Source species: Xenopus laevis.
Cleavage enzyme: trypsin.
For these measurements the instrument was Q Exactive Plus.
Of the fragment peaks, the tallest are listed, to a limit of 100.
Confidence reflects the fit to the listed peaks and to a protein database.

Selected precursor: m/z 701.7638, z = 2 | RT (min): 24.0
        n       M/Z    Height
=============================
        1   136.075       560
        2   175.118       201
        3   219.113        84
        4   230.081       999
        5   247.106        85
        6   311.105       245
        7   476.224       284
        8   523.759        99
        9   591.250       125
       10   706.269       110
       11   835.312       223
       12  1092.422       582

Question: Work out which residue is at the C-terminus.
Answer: Arginine, R.

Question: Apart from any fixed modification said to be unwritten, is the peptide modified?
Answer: Yes, this peptide carries oxidation on M2.

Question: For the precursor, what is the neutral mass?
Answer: Mass (neutral) 1401.513 Da, computed as (m/z − 1.00728) × 2.

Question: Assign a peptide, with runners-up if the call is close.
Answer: YM[+15.9949]EQEDDWDR 99%

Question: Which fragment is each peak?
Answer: 1092.42: y8, 136.08: immonium Y, 476.22: y3, 311.11: b2, 835.31: y6, 175.12: y1, 591.25: y4, 706.27: y5, 247.11: b2-CH4SO